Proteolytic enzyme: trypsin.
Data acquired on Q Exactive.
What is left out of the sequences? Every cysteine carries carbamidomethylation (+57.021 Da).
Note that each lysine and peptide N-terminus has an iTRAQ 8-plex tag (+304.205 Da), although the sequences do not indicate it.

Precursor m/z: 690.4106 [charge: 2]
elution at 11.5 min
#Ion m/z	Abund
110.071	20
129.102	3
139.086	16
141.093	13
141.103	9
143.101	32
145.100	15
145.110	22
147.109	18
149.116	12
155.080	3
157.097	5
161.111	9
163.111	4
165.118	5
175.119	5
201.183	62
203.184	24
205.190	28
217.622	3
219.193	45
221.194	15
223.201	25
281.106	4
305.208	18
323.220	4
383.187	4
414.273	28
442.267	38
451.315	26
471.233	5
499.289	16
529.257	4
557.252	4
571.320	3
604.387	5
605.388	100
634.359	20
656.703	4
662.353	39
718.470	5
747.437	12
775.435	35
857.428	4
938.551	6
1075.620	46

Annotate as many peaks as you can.
451.315 is y1 +K, 605.388 is y3 +PG, 718.470 is y4 +I, 938.551 is y6 +GY, 442.267 is b1 +H, 499.289 is b2 +G, 662.353 is b3 +Y, 775.435 is b4 +I, 414.273 is a1, 634.359 is a3, 747.437 is a4, 155.080 is internal-PG, 110.071 is Imm-H, 305.208 is cleaved tag

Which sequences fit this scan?
1. HGYIPGK 90%

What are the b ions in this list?
b1, b2, b3 and b4.

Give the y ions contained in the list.
y1, y3, y4 and y6.